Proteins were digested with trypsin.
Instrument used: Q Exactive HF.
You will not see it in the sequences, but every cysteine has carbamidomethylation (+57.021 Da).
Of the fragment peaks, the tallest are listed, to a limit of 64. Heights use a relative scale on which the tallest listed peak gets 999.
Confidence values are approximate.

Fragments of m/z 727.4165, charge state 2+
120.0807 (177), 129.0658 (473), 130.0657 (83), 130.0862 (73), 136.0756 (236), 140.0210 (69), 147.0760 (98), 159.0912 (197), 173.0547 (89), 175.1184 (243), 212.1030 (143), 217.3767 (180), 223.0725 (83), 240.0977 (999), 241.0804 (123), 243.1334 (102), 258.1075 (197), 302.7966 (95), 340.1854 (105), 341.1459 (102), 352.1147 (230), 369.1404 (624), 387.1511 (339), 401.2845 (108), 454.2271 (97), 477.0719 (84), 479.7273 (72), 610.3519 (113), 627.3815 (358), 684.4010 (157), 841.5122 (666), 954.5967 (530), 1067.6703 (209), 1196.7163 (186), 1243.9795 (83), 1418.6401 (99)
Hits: {"EQEIIITPELLR": "99%"}
Modified residues: none
Chemical formula: C65H112N16O21
Precursor mass error: -0.2 ppm
Share of listed intensity explained: 63%
Cleavages seen: 7 of 11
From protein: Peptidase S53 domain-containing protein (PROFUN_14713, A0A2P6MZ51)
Neutral mass: 1452.818 Da
Cleavage: one end was not made by the enzyme
Order not shown by the fragments: E1-Q2, I6-T7, P8-E9
Ions assigned:
y1 175.1184
b2-H2O 240.0977
b2-NH3 241.0804
EI internal 243.1334
b2 258.1075
PEL internal 340.1854
b3-H2O 369.1404
b3 387.1511
y3 401.2845
y5-NH3 610.3519
y5 627.3815
y7 841.5122
y8 954.5967
y9 1067.6703
y10 1196.7163